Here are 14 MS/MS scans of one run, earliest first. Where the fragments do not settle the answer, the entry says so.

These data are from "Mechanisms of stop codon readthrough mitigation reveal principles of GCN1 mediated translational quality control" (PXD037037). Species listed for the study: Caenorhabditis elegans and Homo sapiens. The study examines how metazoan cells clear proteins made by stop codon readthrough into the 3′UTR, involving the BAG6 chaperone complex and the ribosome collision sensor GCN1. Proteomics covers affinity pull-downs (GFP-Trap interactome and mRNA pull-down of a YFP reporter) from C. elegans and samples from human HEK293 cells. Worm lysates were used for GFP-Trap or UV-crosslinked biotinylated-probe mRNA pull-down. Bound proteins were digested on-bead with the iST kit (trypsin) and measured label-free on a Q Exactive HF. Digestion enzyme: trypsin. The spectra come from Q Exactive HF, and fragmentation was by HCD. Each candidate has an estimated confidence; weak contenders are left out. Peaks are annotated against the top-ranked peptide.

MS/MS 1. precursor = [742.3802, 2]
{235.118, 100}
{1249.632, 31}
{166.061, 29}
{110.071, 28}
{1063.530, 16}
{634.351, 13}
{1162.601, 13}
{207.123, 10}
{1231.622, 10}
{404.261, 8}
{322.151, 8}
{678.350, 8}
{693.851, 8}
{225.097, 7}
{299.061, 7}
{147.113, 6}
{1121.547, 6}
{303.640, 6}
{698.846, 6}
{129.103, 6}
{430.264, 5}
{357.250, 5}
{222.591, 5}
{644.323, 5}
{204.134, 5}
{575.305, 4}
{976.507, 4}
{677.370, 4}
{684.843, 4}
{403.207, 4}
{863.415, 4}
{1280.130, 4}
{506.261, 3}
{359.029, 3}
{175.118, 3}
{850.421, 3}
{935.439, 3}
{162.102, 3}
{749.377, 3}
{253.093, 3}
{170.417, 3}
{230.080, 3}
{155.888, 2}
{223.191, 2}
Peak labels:
ion	m/z
y1	147.113
y3	404.261
y5	634.351
y6	749.377
y7	863.415
y8	976.507
y9	1063.530
y10	1162.601
y11	1249.632
y12^2+	693.851
b2	235.118
b3	322.151
y1-H2O	129.103
y11-H2O	1231.622
y12-H2O^2+	684.843
b4-H2O	403.207
a2	207.123
internal HS	225.097
imm H	110.071
Proposed peptide: PHSVSLNDTETRK
Assignment confidence: almost certain, 99%
Alternative assignments: -

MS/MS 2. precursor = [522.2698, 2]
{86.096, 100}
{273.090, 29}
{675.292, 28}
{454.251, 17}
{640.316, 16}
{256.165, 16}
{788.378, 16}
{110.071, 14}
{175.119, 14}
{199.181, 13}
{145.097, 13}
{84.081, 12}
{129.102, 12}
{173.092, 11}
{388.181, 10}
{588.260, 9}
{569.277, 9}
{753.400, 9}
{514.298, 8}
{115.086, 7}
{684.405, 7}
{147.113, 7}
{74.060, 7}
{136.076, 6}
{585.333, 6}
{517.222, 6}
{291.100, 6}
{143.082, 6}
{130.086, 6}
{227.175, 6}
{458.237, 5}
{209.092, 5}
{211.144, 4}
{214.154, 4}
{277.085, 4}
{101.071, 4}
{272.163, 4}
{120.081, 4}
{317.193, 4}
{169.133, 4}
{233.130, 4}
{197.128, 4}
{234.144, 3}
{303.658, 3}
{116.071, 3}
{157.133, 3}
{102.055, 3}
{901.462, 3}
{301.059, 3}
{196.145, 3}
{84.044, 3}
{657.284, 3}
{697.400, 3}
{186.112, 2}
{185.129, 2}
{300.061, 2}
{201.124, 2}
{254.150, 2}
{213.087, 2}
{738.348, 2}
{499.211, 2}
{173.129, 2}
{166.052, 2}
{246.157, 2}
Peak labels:
ion	m/z
y1	147.113
y2	234.144
y4	388.181
y5	517.222
y6	588.260
y7	675.292
y8	788.378
y9	901.462
b2	143.082
b3	256.165
y1-H2O	129.102
y1-NH3	130.086
y5-H2O	499.211
y7-H2O	657.284
a2	115.086
internal AI-CO	157.133
internal IS-CO	173.129
internal AI	185.129
internal II-CO	199.181
internal IS	201.124
internal II	227.175
imm E-H2O	84.044
imm K-NH3	84.081
imm L/I	86.096
imm E	102.055
Proposed peptide: AAIISAEGD[Dehydrated]SK
Assignment confidence: highly likely, 85%
Alternative assignments: -

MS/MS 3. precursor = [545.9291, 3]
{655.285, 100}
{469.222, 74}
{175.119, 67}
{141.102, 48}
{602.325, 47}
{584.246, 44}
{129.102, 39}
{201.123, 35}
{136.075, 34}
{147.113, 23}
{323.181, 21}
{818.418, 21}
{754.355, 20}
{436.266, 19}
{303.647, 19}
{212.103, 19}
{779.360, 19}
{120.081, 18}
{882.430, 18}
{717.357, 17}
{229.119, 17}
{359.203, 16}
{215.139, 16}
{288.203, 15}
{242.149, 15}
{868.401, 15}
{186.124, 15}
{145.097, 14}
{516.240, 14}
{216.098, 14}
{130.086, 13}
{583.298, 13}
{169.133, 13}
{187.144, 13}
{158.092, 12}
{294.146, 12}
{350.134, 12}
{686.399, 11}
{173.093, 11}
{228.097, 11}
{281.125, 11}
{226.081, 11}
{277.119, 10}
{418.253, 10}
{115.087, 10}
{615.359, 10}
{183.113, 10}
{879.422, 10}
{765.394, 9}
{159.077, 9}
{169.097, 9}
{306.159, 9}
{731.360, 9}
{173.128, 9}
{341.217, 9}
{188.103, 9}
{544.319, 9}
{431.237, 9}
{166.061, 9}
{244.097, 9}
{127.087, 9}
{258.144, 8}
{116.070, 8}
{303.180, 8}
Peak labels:
ion	m/z
y1	175.119
y2	306.159
y3	469.222
y4	584.246
y5	655.285
y6	754.355
y7	868.401
b2	323.181
b3	436.266
b4	583.298
b7	882.430
y1-NH3	158.092
b3-H2O	418.253
internal ADY	350.134
imm Y	136.075
Proposed peptide: K[Carbamidomethyl]HIM[Oxidation]GQNVADYMR
Assignment confidence: about even, 45%
Alternative assignments: [Carbamidomethyl]-KHIM[Oxidation]GQNVADYMR - less likely, 15%; KH[Carbamidomethyl]IM[Oxidation]GQNVADYMR - less likely, 15%

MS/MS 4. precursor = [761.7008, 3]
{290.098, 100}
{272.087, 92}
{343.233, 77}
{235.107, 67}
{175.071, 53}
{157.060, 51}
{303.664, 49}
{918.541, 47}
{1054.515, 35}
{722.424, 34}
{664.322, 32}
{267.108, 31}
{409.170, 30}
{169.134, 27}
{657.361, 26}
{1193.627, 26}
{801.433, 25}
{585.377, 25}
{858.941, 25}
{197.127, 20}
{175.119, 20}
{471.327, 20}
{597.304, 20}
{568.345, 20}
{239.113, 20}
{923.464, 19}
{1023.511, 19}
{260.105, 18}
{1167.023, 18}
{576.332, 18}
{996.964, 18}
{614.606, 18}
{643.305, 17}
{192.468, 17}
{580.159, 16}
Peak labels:
ion	m/z
y3	343.233
y4	471.327
y5	585.377
y6	722.424
y8	918.541
y10	1193.627
y14^2+	801.433
y15^2+	858.941
y16^2+	923.464
y18^2+	1054.515
b2	175.071
b3	290.098
y5-NH3	568.345
b2-H2O	157.060
b3-H2O	272.087
internal PV-CO	169.134
internal PV	197.127
Proposed peptide: SSDFEDSAHLM[Oxidation]QPVHNKPVK isolated at M+1
Assignment confidence: almost certain, 99%
Alternative assignments: -

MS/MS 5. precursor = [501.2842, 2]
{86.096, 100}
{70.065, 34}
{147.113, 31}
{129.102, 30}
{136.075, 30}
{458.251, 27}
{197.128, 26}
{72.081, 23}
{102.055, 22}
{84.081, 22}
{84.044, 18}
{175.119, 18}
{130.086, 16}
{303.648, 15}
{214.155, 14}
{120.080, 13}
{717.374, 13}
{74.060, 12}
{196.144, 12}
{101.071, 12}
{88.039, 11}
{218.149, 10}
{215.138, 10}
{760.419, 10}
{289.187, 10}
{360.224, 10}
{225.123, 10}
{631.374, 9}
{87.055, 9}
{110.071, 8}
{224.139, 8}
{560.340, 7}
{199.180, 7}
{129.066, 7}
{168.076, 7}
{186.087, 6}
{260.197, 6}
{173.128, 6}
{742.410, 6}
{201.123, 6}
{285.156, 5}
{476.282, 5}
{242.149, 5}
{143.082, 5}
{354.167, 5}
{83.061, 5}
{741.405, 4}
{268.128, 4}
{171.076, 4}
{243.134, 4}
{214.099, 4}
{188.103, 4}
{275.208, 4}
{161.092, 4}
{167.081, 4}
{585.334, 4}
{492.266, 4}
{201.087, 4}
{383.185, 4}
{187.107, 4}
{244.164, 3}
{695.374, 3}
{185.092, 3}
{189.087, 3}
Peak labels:
ion	m/z
y1	147.113
y2	218.149
y3	289.187
y4	360.224
y6	560.340
y7	631.374
y8	760.419
b2	242.149
y1-H2O	129.102
y1-NH3	130.086
y2-NH3	201.123
y8-H2O	742.410
b2-H2O	224.139
b2-NH3	225.123
b3-NH3	354.167
b7-H2O	695.374
a1	101.071
a2	214.155
imm E-H2O	84.044
imm K-NH3	84.081
imm L/I	86.096
imm E	102.055
Proposed peptide: QLEASLAAAK
Assignment confidence: almost certain, 99%
Alternative assignments: -

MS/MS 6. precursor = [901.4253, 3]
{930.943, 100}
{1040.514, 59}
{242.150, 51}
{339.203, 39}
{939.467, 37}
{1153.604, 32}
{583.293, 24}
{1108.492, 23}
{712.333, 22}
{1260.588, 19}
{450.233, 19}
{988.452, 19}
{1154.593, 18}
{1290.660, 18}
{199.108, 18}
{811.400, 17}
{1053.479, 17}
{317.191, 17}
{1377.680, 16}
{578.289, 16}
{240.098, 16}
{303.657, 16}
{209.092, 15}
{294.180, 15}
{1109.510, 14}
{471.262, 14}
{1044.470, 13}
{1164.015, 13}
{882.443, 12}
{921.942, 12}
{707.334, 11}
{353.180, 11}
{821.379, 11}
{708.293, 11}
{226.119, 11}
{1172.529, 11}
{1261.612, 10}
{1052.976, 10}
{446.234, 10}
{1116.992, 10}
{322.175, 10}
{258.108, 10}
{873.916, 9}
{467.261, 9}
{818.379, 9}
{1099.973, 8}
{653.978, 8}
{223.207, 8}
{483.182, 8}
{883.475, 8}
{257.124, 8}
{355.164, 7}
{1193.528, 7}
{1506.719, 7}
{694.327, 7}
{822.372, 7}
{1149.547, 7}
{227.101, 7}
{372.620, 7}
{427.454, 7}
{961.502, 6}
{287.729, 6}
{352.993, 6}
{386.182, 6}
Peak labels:
ion	m/z
y3	317.191
y4	446.234
y5	583.293
y6	712.333
y7	811.400
y8	882.443
y9	939.467
y10	1040.514
y11	1153.604
y12	1290.660
y13	1377.680
y14	1506.719
y15^2+	818.379
y17^2+	930.943
y18^2+	988.452
y19^2+	1052.976
y20^2+	1116.992
b2	227.101
y6-H2O	694.327
y16-NH3^2+	873.916
y17-H2O^2+	921.942
y19-NH3^2+	1044.470
y20-NH3^2+	1108.492
y21-NH3^2+	1172.529
b2-H2O	209.092
b3-H2O	322.175
b4-H2O	450.233
b5-H2O	578.289
b6-H2O	707.334
b7-H2O	822.372
a2	199.108
internal PQ	226.119
internal QE-H2O	240.098
internal LQ	242.150
internal QQ	257.124
internal QE	258.108
internal PLQ	339.203
internal PLQQ	467.261
internal EESH	483.182
internal PQEESH	708.293
y19^2+ isotope	1053.479
Proposed peptide: EPLQQEDPQEESHLTGAVEHEAAR isolated at M+2
Assignment confidence: almost certain, 99%
Alternative assignments: -

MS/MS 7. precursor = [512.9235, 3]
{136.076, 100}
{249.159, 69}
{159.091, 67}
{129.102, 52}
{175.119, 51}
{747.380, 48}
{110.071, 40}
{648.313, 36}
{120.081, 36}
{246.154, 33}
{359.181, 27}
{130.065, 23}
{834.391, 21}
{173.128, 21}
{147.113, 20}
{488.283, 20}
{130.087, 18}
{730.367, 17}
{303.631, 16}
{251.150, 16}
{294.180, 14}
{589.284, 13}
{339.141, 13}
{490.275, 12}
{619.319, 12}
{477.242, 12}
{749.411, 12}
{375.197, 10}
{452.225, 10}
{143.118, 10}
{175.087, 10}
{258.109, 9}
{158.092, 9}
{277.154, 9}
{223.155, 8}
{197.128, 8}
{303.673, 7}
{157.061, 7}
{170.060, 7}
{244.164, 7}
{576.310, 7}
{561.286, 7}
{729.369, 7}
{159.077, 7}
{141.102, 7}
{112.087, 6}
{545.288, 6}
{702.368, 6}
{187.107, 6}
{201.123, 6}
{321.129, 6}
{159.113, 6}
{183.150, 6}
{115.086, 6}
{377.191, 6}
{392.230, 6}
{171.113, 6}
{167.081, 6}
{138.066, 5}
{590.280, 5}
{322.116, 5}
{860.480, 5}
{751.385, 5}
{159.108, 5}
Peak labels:
ion	m/z
y1	175.119
y2	246.154
y3	375.197
y4	488.283
y5	648.313
y6	834.391
b3	339.141
b4	452.225
b5	589.284
b6	702.368
y1-NH3	158.092
b3-H2O	321.129
b3-NH3	322.116
a5	561.286
imm H	110.071
imm R-NH3	112.087
imm W	159.091
Proposed peptide: SNHLHLWC[Carbamidomethyl]LEAR isolated at M+1
Assignment confidence: almost certain, 99%
Alternative assignments: -

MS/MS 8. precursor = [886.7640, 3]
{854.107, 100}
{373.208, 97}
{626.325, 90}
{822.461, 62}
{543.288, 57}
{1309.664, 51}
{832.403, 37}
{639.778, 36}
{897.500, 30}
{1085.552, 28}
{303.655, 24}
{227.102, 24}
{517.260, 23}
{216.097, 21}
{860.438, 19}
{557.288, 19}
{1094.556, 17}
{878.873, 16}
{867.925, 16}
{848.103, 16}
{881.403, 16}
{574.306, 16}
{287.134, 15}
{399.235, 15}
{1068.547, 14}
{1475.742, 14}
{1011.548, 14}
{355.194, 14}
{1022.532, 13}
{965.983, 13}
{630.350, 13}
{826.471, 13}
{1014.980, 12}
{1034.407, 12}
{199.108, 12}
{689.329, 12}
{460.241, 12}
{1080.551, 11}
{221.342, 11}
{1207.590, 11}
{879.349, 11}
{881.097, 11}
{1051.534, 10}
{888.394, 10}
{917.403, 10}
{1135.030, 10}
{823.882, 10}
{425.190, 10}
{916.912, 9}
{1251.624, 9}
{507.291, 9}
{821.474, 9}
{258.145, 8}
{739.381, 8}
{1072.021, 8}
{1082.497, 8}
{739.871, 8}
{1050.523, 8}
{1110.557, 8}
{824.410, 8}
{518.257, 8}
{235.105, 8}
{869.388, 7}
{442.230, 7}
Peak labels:
ion	m/z
y3	373.208
y4	460.241
y5	517.260
y6	630.350
y8	826.471
y9	897.500
y13	1309.664
b3	399.235
b9^2+	543.288
b14^2+	823.882
b15^2+	881.403
b16^2+	916.912
b18^2+	1014.980
y2-H2O	258.145
y3-H2O	355.194
y4-H2O	442.230
y15-H3PO4	1475.742
b9-NH3	1068.547
b11-H3PO4^2+	626.325
b13-H3PO4^2+	739.381
b15-H3PO4^2+	832.403
b16-H3PO4^2+	867.925
b18-H3PO4^2+	965.983
b19-H3PO4^2+	1022.532
b21-H3PO4^2+	1094.556
b21-NH3^2+	1135.030
b23-H3PO4^2+	1207.590
p-H3PO4^3+	854.107
p-NH3^3+	881.097
internal PE-CO	199.108
internal PE	227.102
Proposed peptide: RLEQTSVRDPS[Phospho]PEADAPVLGSPEK
Assignment confidence: almost certain, 98%
Alternative assignments: -

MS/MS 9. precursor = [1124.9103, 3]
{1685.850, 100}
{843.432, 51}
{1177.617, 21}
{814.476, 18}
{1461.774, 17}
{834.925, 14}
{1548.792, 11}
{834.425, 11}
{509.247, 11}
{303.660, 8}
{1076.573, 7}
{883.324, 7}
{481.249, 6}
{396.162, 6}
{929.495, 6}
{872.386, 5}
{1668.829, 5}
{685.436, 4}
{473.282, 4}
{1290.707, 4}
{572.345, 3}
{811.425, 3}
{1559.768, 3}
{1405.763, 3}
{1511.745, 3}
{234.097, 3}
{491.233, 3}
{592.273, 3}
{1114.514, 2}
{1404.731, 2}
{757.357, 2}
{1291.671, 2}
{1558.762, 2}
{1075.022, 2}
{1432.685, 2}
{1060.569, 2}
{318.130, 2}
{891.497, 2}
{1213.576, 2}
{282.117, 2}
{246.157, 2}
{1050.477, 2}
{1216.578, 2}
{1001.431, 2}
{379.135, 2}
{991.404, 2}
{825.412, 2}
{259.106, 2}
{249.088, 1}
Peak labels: no assignments
Proposed peptide: unassigned

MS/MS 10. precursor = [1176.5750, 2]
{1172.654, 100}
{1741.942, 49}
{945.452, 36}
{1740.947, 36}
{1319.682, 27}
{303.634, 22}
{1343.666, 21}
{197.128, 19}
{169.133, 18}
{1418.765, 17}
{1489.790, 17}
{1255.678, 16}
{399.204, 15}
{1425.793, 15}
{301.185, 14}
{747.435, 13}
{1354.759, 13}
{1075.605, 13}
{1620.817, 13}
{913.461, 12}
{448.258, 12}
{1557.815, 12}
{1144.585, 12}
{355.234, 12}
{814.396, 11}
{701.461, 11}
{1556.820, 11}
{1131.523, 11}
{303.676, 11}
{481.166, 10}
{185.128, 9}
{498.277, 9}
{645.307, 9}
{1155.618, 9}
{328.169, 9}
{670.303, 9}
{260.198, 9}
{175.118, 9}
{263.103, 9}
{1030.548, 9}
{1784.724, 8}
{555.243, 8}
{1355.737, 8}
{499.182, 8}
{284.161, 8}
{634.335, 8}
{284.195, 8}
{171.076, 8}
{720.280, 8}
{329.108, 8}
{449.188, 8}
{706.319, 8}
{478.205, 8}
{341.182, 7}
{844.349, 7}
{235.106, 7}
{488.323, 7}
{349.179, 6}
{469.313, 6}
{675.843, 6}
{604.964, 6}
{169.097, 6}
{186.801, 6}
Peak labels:
ion	m/z
y2	260.198
y6	701.461
y10	1075.605
y11	1172.654
y12	1319.682
y13	1418.765
y14	1489.790
y15	1620.817
y4-H2O	469.313
y11-NH3	1155.618
y13-CH4SO	1354.759
y14-CH4SO	1425.793
b2-H2O	171.076
b9-H2O	844.349
internal SPV	284.161
internal PVM	328.169
internal GSPV	341.182
internal PVMA	399.204
internal MAVM[Oxidation]	449.188
internal PVMAV	498.277
internal PVMAVM[Oxidation]	645.307
Proposed peptide: STSDGSPVMAVM[Oxidation]PGTTDTIQVLK isolated at M+1
Assignment confidence: highly likely, 90%
Alternative assignments: -

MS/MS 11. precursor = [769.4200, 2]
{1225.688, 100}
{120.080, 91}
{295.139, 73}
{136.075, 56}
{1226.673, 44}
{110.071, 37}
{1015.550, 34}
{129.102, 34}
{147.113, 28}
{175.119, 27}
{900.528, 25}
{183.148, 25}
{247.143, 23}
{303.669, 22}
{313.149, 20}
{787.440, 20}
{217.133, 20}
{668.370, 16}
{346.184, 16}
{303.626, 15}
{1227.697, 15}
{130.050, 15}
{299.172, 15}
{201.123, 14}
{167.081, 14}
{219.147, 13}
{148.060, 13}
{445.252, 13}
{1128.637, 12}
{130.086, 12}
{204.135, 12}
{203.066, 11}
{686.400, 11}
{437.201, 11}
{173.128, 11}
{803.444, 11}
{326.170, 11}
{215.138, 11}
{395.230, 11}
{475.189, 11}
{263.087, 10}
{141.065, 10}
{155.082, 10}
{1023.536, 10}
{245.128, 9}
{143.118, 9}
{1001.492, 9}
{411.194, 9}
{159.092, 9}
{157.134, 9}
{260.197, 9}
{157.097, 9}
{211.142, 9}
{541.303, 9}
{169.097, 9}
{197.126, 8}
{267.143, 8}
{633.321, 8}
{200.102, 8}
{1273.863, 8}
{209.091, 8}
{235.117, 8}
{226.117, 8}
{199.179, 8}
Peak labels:
ion	m/z
y1	175.119
y3	346.184
y4	445.252
y6	686.400
y7	787.440
y8	900.528
y9	1015.550
y10	1128.637
y11	1225.688
b3	313.149
y5-NH3	541.303
y12-H2O^2+	668.370
b2-H2O	167.081
b3-H2O	295.139
a2	157.097
internal PID	326.170
Proposed peptide: PSQPIDLTQLVNGR
Assignment confidence: almost certain, 99%
Alternative assignments: -

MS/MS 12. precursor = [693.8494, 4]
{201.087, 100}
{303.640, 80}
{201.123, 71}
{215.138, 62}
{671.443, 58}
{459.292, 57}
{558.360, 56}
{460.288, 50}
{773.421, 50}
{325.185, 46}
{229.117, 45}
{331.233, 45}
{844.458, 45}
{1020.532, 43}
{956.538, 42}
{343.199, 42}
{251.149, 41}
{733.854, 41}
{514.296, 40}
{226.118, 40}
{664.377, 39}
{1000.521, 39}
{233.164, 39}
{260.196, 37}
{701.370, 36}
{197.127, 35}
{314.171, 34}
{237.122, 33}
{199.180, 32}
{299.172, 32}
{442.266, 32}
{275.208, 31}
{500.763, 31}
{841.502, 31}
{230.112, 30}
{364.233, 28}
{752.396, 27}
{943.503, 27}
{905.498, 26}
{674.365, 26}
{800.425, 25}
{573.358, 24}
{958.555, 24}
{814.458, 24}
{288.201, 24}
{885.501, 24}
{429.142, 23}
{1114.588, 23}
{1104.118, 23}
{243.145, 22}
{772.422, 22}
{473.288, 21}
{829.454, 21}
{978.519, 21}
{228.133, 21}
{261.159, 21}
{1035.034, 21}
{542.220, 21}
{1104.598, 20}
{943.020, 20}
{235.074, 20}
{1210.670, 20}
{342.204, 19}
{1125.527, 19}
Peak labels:
ion	m/z
y2	260.196
y3	331.233
y4	459.292
y5	558.360
y6	671.443
y9	1020.532
b2	215.138
b3	343.199
b14^2+	733.854
y4-NH3	442.266
y9-CH4SO	956.538
b2-H2O	197.127
b3-H2O	325.185
internal VQA	299.172
Proposed peptide: LTQLASGHSHGTFEWVDSM[Oxidation]LVQALK isolated at M+1
Assignment confidence: highly likely, 90%
Alternative assignments: -

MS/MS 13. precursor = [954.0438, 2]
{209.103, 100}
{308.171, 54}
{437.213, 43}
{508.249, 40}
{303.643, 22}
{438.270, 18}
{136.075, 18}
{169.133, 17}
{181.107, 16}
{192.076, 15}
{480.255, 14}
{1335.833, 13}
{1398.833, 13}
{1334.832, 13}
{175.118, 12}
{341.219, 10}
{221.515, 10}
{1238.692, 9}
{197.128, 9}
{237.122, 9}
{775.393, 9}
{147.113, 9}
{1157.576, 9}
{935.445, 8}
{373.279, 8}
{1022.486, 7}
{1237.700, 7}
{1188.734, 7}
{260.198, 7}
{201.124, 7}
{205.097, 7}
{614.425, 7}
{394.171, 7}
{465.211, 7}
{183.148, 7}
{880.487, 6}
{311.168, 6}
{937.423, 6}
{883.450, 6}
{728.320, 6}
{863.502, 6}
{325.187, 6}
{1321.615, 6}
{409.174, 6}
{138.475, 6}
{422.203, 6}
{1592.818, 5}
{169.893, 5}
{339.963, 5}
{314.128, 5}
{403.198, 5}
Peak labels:
ion	m/z
y1	147.113
y2	260.198
y3	373.279
y6	614.425
y14	1398.833
b2	209.103
b3	308.171
b4	437.213
b5	508.249
b18^2+	880.487
y14-CH4SO	1334.832
a2	181.107
a5	480.255
y14-CH4SO isotope	1335.833
Proposed peptide: AHVEAPIAGSM[Oxidation]VLAAVLLK isolated at M+1
Assignment confidence: highly likely, 90%
Alternative assignments: -

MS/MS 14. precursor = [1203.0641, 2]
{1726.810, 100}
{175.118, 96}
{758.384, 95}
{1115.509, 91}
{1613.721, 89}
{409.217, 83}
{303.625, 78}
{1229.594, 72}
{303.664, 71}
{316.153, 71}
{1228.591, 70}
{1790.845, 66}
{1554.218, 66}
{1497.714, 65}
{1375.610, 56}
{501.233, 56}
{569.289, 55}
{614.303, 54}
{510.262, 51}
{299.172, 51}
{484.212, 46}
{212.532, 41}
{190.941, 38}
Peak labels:
ion	m/z
y1	175.118
y3	409.217
y4	510.262
y6	758.384
y9	1115.509
y10	1228.591
y11	1375.610
b3	316.153
b5	501.233
b6	614.303
y12-CH4SO	1497.714
b5-NH3	484.212
internal IAN	299.172
y10 isotope	1229.594
Proposed peptide: SDIANILDWM[Oxidation]LNQDFTTAYR isolated at M+2
Assignment confidence: almost certain, 98%
Alternative assignments: -